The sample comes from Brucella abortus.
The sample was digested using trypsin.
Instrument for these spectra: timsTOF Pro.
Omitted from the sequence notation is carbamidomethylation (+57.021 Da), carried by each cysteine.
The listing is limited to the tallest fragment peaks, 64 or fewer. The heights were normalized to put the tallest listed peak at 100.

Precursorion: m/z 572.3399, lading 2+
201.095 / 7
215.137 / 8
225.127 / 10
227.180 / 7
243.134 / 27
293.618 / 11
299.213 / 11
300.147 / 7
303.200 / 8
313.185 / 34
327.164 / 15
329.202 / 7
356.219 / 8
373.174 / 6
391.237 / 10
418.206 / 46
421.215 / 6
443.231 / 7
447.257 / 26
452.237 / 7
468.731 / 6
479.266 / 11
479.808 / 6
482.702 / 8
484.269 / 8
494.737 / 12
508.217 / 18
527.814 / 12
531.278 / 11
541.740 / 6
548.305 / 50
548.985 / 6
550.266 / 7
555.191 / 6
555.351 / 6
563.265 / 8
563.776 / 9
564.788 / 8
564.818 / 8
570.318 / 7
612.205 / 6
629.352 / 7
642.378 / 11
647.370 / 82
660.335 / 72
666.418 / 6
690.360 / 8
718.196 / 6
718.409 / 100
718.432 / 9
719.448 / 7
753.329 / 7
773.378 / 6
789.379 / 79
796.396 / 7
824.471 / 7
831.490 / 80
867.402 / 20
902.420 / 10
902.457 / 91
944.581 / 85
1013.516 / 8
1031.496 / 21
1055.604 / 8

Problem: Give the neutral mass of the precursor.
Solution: (m/z − 1.00728) × 2 = 1142.665 Da.

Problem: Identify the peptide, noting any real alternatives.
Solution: AQIIAVTGSVGK [very strong, 99%]

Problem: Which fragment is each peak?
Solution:
303.20 → y3
313.19 → b3
447.26 → y5
527.81 → y11-H2O^2+
531.28 → y6-NH3
548.31 → y6
629.35 → y7-H2O
647.37 → y7
718.41 → y8
831.49 → y9
944.58 → y10
1055.60 → y11-NH3
Looks chimeric with: IELEEINER (2+), giving b2 243.13, b3 356.22, y3 418.21, y7 902.46, y8 1031.50